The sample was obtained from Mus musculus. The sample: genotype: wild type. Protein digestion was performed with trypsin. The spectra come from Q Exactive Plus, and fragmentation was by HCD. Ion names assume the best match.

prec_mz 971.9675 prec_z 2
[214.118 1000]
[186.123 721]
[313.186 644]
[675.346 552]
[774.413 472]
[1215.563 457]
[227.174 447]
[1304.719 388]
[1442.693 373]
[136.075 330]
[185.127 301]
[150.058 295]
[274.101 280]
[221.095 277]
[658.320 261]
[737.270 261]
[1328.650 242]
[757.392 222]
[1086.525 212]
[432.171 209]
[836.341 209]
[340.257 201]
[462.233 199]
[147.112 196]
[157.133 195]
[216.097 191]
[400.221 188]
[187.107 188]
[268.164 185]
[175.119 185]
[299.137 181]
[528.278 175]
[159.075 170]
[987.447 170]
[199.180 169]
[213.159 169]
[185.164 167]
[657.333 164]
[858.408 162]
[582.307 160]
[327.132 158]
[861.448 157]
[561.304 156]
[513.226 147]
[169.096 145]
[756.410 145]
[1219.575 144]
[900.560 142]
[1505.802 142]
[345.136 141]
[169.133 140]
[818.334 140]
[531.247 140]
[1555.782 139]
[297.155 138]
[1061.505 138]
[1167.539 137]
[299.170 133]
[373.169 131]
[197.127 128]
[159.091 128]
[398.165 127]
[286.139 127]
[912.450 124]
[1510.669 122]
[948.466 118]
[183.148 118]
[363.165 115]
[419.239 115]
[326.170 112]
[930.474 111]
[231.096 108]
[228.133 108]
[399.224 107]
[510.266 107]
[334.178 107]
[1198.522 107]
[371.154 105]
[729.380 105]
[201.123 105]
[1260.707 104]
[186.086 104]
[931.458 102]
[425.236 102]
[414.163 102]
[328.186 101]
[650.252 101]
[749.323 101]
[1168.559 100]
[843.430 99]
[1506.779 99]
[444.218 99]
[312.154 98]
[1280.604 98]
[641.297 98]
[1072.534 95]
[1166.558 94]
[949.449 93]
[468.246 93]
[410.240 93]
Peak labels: y1 +M = 150.058; y2 +A = 221.095; y3 +L = 334.178; b2 +NV = 214.118; b3 +V = 313.186; b4 +S = 400.221; b5 +Q = 528.278; b6 +F = 675.346; b7 +V = 774.413; b8 +S = 861.448; b9 +S = 948.466; b11 +MS = 1166.558; b15 = 1510.669; b5-H2O = 510.266; b6-H2O = 657.333; b6-NH3 = 658.320; b7-H2O = 756.410; b7-NH3 = 757.392; b8-H2O = 843.430; b9-H2O = 930.474; b9-NH3 = 931.458; b10-H2O = 1061.505; b12-H2O = 1219.575; a2 = 186.123; SAD internal = 274.101; ADV internal = 286.139; DVL internal = 328.186; ASAD internal = 345.136; SQF internal = 363.165; SADV internal = 373.169; ADVL internal = 399.224; VSQF internal = 462.233
Top hit: NVVSQFVSSMSASADVLAM, probability 0.99
Elemental formula: C82H135N21O29S2; Mass error: +1.5 ppm; Bonds covered: 13 of 18; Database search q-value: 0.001; Measured neutral mass: 1941.920 Da; Peptide ends: one end was not made by the enzyme; Stretches of unproven order: N1-V2, M10-S11, A12-D15